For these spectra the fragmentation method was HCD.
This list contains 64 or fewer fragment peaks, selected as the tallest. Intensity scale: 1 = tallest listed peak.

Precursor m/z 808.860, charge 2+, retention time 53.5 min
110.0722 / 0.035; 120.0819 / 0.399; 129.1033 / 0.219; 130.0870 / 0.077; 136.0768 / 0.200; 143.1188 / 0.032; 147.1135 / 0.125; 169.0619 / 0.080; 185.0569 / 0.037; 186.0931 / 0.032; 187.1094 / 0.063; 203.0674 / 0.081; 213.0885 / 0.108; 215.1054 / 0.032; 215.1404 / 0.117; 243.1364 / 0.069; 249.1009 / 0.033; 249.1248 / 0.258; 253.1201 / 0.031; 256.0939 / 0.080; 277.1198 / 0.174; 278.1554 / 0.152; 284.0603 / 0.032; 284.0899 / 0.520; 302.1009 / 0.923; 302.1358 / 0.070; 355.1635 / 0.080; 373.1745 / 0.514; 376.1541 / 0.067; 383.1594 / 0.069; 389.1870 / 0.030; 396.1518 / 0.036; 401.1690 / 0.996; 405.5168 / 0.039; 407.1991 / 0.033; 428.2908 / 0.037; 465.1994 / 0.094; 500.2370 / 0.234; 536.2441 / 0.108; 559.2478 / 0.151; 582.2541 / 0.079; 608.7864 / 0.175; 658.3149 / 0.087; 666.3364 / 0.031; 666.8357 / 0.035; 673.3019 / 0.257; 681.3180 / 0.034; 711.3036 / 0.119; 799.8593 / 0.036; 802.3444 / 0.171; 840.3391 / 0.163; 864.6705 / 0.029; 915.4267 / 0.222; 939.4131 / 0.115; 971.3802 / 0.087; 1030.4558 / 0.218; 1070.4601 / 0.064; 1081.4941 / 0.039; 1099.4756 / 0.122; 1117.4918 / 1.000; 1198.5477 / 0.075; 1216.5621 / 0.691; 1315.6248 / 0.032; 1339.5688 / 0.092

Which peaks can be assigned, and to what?
147.1135 [y1] | 278.1554 [y2] | 407.1991 [y3] | 536.2441 [y4] | 673.3019 [y5] | 802.3444 [y6] | 915.4267 [y7] | 1030.4558 [y8] | 1117.4918 [y9] | 559.2478 [y9²⁺] | 1216.5621 [y10] | 608.7864 [y10²⁺] | 1315.6248 [y11] | 658.3149 [y11²⁺] | 302.1009 [b3] | 401.1690 [b4] | 500.2370 [b5] | 1081.4941 [b10] | 1339.5688 [b12] | 129.1033 [y1-H2O] | 130.0870 [y1-NH3] | 389.1870 [y3-H2O] | 1099.4756 [y9-H2O] | 1198.5477 [y10-H2O] | 169.0619 [b2-H2O] | 284.0899 [b3-H2O] | 383.1594 [b4-H2O] | 373.1745 [a4] | 799.8593 [precursor-H2O²⁺] | 185.0569 [int(SD-H2O)] | 187.1094 [int(VS)] | 203.0674 [int(SD)] | 215.1054 [int(DV)] | 215.1404 [int(LE-CO)] | 243.1364 [int(LE)] | 302.1358 [int(SDV)] | 396.1518 [int(EHE)] | 110.0722 [immonium H]

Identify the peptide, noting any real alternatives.
(ac)-GSDVVSDLEHEEMK - 0.90

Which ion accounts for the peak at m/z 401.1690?
The peak at m/z 401.1690 is assigned to b4, which represents the first 4 residues (GSDV), charge 1+.

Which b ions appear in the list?
b3, b4, b5, b10 and b12.

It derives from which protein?
Cilia- and flagella-associated protein 36 (CFAP36, Q96G28), residues 142 to 155.